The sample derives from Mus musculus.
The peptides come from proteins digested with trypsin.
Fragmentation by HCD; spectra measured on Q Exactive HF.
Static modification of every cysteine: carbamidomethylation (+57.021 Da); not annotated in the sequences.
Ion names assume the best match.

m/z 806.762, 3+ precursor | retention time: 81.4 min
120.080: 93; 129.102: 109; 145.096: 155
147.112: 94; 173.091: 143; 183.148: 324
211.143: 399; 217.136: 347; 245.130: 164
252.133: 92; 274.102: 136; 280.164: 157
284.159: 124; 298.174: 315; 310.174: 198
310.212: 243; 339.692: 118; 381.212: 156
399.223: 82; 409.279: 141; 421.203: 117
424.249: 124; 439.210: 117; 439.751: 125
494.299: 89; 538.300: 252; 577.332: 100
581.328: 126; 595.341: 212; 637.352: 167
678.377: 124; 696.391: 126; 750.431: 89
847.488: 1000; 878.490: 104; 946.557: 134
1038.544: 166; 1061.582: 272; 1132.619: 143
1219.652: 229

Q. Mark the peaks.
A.
147.112  y(1) +K
310.174  y(2) +Y
637.352  y(5) +VVE
750.431  y(6) +L
847.488  y(7) +P
424.249  y(7)^2
946.557  y(8) +V
1061.582  y(9) +D
1132.619  y(10) +A
1219.652  y(11) +S
173.091  b(2) +AT
129.102  y(1)-H2O
421.203  y(3)-H2O
252.133  b(3)-H2O
145.096  a(2)
183.148  internal-PL-CO
211.143  internal-PL
274.102  internal-SAD
280.164  internal-PLS-H2O
298.174  internal-PLS
310.212  internal-VPL
399.223  internal-TPLS
409.279  internal-VPLV
595.341  internal-PLSPTV

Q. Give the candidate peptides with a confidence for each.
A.
* ATPLSPTVTLSMSADVPLVVEYK | 99%

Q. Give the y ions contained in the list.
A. y1, y2, y5, y6, y7, y8, y9, y10 and y11.